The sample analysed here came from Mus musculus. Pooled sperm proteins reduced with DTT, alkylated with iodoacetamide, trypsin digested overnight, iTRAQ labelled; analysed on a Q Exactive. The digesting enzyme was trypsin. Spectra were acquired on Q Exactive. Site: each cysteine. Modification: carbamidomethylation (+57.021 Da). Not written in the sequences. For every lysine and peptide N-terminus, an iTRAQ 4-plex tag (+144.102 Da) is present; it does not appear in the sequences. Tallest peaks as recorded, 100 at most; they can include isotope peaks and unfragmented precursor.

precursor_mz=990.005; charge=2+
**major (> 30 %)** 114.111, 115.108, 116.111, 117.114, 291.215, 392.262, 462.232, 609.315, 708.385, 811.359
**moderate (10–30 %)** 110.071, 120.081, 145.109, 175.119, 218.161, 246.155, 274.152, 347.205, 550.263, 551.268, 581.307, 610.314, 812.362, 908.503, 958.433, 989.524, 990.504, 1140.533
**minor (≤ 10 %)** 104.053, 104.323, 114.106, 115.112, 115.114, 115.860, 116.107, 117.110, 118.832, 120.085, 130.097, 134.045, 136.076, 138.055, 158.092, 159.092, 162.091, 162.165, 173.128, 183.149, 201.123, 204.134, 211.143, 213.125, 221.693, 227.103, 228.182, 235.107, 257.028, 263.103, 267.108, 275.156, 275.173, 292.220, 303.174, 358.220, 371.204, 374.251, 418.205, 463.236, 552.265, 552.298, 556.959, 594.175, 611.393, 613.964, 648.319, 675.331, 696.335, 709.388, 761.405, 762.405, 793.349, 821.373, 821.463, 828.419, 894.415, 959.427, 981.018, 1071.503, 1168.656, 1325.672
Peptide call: TTDFSDFLSIVGCTK (0.99)
PTMs: only the fixed ones; Chemical formula: C82[13C]6H139N19[15N]2O28S; Theoretical neutral mass: 1977.9961 Da; Matched intensity: 74%; Bonds covered: 13 of 14; Measured neutral mass: 1977.995 Da; Stretches of unproven order: F4-S5
Assigned peaks: reporter (116.111); b3 (462.232); reporter (114.111); reporter (117.114); reporter (115.108); y4 (609.315); b6 (811.359); y1 (291.215); y5 (708.385); y2 (392.262); b1 (246.155); y7 (908.503); cleaved tag (145.109); a1 (218.161); F immonium (120.081); b7 (958.433); b6 M+1 (812.362); b2 (347.205); b9-H2O (1140.533); y4 M+1 (610.314); y6 (821.463); y9 (1168.656); internal DF (263.103); y3 (552.298); b5 (696.335); y2-H2O (374.251); y5 M+1 (709.388); reporter (117.110); reporter (116.107); internal FS (235.107); reporter (115.112); b6-H2O (793.349); reporter (114.106); reporter (115.114); b3 M+1 (463.236); b8 (1071.503); precursor-H2O++ (981.018); y1 M+1 (292.220); internal LS-CO (173.128); internal LS (201.123)